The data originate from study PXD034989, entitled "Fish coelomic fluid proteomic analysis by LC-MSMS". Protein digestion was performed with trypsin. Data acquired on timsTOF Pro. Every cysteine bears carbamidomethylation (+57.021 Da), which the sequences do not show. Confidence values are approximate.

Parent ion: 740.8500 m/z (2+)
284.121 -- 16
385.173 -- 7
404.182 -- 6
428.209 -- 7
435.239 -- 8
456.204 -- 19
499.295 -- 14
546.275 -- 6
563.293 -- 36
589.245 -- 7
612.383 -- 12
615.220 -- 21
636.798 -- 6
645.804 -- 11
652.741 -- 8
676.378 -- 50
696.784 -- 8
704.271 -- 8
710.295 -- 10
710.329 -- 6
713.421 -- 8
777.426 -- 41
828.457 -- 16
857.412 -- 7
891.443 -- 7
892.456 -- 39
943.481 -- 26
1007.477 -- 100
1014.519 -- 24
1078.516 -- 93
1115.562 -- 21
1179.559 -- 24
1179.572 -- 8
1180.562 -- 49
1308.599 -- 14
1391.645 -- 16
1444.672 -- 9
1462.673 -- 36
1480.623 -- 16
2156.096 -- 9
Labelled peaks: 435.24 is y3 +M[Oxidation]IR, 563.29 is y4 +Q, 676.38 is y5 +L, 777.43 is y6 +T, 892.46 is y7 +D, 1007.48 is y8 +D, 1078.52 is y9 +A, 1179.57 is y10 +T, 1308.60 is y11 +E, 589.25 is b6, 704.27 is b7 +D, 499.30 is y4-CH4SO, 546.28 is y4-NH3, 612.38 is y5-CH4SO, 828.46 is y7-CH4SO, 943.48 is y8-CH4SO, 1014.52 is y9-CH4SO, 1115.56 is y10-CH4SO, 645.80 is y11-H2O^2, 1391.65 is y12-H2O, 284.12 is b3-H2O, 385.17 is b4-H2O, 456.20 is b5-H2O
Best candidate: ATETADDTLQM[Oxidation]IR (99%)
Modifications: oxidation on M11; Monoisotopic mass: 1479.6875 Da; Precursor error: -1.4 ppm; Bond coverage: 9 of 12; Residues the ladder does not order: A1-T2, M11-R13